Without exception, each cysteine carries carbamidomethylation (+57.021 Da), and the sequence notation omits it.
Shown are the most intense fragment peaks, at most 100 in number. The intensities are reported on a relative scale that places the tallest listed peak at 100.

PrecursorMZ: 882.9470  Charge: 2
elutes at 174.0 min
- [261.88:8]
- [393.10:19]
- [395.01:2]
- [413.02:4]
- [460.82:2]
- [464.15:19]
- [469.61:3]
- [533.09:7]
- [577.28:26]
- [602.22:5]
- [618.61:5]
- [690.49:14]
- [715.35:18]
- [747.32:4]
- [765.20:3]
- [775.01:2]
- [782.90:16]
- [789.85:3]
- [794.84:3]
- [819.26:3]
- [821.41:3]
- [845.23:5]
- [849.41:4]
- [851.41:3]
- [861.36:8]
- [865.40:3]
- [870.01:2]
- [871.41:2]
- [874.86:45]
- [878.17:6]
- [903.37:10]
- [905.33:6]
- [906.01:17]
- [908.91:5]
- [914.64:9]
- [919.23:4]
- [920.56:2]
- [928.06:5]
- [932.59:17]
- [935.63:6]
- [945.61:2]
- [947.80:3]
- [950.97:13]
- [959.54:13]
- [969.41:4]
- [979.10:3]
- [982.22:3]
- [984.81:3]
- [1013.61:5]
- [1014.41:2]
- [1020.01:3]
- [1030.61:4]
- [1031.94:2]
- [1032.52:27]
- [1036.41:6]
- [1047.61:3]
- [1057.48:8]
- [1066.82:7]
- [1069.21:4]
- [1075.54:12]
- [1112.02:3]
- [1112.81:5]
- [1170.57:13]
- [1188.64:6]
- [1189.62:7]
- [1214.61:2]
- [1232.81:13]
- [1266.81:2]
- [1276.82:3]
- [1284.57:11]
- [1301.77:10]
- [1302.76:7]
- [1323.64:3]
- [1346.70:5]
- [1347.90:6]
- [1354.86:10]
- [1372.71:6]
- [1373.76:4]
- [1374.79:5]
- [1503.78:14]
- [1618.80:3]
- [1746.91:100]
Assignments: {"prec-17(2+)": 874.86, "y9": 1032.52, "y5": 577.28, "y4": 464.15, "y3": 393.10, "b7-18": 715.35, "y14(2+)": 782.90, "y6": 690.49, "b14": 1503.78, "b9-17": 959.54, "b11-18": 1170.57, "y11": 1232.81, "b10": 1075.54, "b12-17": 1284.57, "y8": 903.37, "b12": 1301.77, "b13-18": 1354.86, "b10-18": 1057.48, "b12 isotope": 1302.76, "b5": 533.09, "b11": 1188.64, "b13": 1372.71, "b6-18": 602.22, "y12": 1346.70, "b13 isotope": 1373.76, "b15": 1618.80, "a10": 1047.61, "y11-18": 1214.61}
Best match: ISAFNSLENVILAMDK
Confidence: almost certain, 99%
Modifications: none
Molecular formula: C78H129N19O25S
Monoisotopic mass: 1763.9128 Da
Species: Desulfobacula toluolica
Order taken from the database: I1-S2, A3-F4, S6-L7, N9-V10

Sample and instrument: In terms of species, the sample is from Desulfobacula toluolica Tol2. Conditions of this sample: strain: Tol2; material: cells. Proteolytic enzyme: trypsin. Source instrument: Bruker Daltonics amaZon series. The fragment scans are low resolution (about ±0.5 m/z).